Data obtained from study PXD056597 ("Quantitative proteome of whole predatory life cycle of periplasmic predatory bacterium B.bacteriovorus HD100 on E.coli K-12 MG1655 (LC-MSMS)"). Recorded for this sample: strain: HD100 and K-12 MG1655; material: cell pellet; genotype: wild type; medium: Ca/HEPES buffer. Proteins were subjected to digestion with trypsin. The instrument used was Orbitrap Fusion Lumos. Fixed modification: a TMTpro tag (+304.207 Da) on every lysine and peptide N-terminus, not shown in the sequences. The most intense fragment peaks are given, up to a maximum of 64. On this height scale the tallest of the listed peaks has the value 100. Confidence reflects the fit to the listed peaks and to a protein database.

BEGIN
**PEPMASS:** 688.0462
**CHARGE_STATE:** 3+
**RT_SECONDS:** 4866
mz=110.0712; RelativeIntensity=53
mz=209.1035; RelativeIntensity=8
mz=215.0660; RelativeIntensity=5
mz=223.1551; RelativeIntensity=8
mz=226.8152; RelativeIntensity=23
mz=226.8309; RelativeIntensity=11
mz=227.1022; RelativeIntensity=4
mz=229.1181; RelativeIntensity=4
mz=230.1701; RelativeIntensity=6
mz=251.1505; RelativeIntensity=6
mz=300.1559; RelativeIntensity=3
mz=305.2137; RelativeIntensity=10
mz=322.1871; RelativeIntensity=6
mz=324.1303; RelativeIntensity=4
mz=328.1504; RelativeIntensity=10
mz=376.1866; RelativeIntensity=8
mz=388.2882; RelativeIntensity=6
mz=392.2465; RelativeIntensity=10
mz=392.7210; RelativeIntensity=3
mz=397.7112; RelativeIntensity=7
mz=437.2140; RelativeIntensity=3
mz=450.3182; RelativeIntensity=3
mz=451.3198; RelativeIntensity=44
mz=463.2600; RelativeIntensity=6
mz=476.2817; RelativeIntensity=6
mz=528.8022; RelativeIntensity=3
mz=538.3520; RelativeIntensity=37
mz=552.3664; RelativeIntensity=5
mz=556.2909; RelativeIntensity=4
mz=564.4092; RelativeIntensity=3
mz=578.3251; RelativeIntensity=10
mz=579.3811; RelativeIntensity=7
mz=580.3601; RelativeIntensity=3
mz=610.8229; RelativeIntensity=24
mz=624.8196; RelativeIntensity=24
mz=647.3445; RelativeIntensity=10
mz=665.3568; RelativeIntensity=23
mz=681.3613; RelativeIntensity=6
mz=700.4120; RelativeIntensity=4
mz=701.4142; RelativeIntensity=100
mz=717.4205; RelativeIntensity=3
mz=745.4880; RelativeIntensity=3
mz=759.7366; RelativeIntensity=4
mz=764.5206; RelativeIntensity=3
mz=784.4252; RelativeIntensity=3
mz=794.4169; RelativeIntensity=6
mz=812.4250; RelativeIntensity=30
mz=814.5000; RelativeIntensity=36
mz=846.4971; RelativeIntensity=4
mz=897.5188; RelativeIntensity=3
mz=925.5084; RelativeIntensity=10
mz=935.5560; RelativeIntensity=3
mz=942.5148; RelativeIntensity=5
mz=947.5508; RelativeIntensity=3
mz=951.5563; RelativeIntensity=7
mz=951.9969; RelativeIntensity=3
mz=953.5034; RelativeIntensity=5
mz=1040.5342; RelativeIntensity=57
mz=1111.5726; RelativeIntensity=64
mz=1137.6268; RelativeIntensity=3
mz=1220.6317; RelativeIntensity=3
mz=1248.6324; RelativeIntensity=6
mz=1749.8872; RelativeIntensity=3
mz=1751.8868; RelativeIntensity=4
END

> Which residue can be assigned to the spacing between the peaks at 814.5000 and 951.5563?
Delta = 137.0563; match: histidine (H) (residue mass 137.0589).

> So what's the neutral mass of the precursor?
2061.117 Da, obtained as 3 × (m/z − 1.00728).

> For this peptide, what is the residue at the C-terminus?
It is lysine (K).

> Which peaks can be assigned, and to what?
- 451.3198: y1 +K
- 538.3520: y2 +S
- 701.4142: y3 +Y
- 814.5000: y4 +I
- 951.5563: y5 +H
- 476.2817: y5^2
- 1137.6268: y7 +DA
- 392.2465: b1 +S
- 578.3251: b2 +W
- 665.3568: b3 +S
- 812.4250: b4 +F
- 925.5084: b5 +L
- 1040.5342: b6 +D
- 1111.5726: b7 +A
- 1248.6324: b8 +H
- 624.8196: b8^2
- 681.3613: b9^2 +I
- 647.3445: b3-H2O
- 794.4169: b4-H2O
- 784.4252: a4
- 897.5188: a5
- 1220.6317: a8
- 209.1035: internal AH
- 223.1551: internal HI-CO
- 229.1181: internal LD
- 251.1505: internal HI
- 300.1559: internal LDA
- 322.1871: internal AHI
- 324.1303: internal DAH
- 376.1866: internal FLD
- 437.2140: internal LDAH
- 110.0712: imm(H)
- 305.2137: intact tag

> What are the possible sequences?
{"SWSFLDAHIYSK": 0.99}

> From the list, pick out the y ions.
y1, y2, y3, y4, y5 and y7.